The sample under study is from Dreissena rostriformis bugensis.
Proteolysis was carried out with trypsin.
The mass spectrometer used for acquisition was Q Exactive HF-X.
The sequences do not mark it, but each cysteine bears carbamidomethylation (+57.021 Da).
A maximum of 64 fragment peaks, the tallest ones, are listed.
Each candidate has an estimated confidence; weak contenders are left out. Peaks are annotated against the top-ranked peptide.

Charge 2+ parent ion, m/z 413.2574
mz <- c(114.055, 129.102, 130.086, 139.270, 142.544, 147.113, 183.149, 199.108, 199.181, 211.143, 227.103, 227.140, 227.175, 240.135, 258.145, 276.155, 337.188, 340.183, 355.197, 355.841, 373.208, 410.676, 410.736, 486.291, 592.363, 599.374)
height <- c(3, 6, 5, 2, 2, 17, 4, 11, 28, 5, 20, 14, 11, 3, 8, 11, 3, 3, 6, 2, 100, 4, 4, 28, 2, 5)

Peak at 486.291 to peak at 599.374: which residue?
The interval measures 113.083 and matches leucine or isoleucine (L/I), residue mass 113.084.

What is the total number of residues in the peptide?
Peptide length = 7 residues.

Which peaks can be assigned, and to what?
147.113 y1
276.155 y2
373.208 y3
486.291 y4
599.374 y5
114.055 b1
227.140 b2
129.102 y1-H2O
130.086 y1-NH3
258.145 y2-H2O
355.197 y3-H2O
183.149 IP-CO internal
199.108 PE-CO internal
199.181 LI-CO internal
211.143 IP internal
227.103 PE internal
227.175 LI internal
340.183 IPE internal

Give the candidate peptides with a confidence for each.
(+42.01)-ALIIPEK
Match probability: 99%

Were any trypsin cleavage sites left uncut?
No, none.